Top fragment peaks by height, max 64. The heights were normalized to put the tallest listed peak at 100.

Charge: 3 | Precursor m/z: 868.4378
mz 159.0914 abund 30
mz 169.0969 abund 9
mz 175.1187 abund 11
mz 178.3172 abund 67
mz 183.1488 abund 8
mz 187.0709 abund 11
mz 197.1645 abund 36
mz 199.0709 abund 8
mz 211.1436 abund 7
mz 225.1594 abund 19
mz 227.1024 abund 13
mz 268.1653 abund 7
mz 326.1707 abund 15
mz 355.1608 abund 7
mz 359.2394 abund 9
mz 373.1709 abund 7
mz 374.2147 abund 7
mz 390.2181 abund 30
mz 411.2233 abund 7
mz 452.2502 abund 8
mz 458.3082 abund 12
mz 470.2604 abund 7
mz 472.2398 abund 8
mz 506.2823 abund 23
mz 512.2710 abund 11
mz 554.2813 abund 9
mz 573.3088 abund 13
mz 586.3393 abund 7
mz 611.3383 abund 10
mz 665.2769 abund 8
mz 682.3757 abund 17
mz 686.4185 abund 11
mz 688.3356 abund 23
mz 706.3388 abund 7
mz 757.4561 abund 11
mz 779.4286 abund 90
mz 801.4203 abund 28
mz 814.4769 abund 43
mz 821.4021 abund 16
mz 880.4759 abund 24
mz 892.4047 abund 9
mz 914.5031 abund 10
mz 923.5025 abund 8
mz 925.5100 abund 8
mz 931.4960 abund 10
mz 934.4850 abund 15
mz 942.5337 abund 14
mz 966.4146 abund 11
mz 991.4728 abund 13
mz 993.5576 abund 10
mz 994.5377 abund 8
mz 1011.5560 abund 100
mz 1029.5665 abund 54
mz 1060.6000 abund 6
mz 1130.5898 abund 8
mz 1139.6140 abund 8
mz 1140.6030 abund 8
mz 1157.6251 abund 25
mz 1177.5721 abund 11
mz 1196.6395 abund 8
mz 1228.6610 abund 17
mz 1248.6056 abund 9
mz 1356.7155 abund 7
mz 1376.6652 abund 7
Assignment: DGSLYEVQVLESSGQPLLDQAAQR [99%]
Error: +1.6 ppm; Share of listed intensity explained: 27%; Bonds covered: 13 of 23; Neutral mass: 2602.292 Da; Order not shown by the fragments: D1-L4, Y5-E6, V7-Q8, L10-S13, Q20-A21, A22-Q23
Annotation:
- y1, 175.1187
- y3, 374.2147
- y5, 573.3088
- y6, 688.3356
- y7, 801.4203
- y8, 914.5031
- y9, 1011.5560
- y9^2, 506.2823
- y10, 1139.6140
- y11, 1196.6395
- b4, 373.1709
- b6, 665.2769
- b8, 892.4047
- b9, 991.4728
- y9-17, 994.5377
- b4-18, 355.1608
- internal QVLE, 470.2604
Likely interfering peptide: KDEVTTFLQDAQAQSQGALDVALR, 3+, precursor 868.78. Ions: y3 359.2394, y4 458.3082, b4 472.2398, y6 686.4185, y7 757.4561, y8 814.4769, b7 821.4021, b8 934.4850, y9 942.5337, y10 1029.5665, y11 1157.6251, b10 1177.5721, y12 1228.6610, b11 1248.6056, y13 1356.7155, b12 1376.6652

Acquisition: Proteolysis: trypsin. Precursor fragmentation: HCD.